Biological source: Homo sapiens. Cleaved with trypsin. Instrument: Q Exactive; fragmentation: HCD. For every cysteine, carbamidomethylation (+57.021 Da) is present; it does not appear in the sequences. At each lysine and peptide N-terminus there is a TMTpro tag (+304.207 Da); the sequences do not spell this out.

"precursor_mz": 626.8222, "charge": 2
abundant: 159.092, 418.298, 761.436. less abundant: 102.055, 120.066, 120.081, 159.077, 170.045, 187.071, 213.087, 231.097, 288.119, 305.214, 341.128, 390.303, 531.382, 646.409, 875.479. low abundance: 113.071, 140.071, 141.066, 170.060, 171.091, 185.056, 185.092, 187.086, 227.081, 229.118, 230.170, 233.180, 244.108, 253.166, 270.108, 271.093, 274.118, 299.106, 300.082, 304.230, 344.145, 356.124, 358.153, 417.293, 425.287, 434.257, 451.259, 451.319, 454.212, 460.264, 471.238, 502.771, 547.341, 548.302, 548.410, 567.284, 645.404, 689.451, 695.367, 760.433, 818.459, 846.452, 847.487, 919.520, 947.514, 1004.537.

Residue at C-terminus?
That is threonine (T).

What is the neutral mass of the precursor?
1251.630 Da [(m/z − 1.00728) × 2].

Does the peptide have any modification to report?
No.

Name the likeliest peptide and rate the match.
ILDDWGET [firm]

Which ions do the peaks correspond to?
102.055 is y_1-18; 120.066 is y_1; 159.077 is internal GE-28; 159.092 is W immonium; 187.071 is internal GE; 229.118 is internal LD; 231.097 is y_2-18; 244.108 is internal WG; 288.119 is y_3-18; 305.214 is cleaved tag; 344.145 is internal LDD; 390.303 is a_1; 418.298 is b_1; 531.382 is b_2; 646.409 is b_3; 761.436 is b_4; 919.520 is a_5; 947.514 is b_5; 1004.537 is b_6

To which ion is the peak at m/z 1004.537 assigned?
m/z 1004.537 is assigned as b_6, that is, the first 6 residues (ILDDWG), charge 1+.

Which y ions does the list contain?
y1.

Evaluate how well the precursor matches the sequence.
Referenced to the computed m/z of 626.8227, the error is -0.7 ppm.

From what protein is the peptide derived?
Mesencephalic astrocyte-derived neurotrophic factor (MANF, P55145), residues 143 to 150.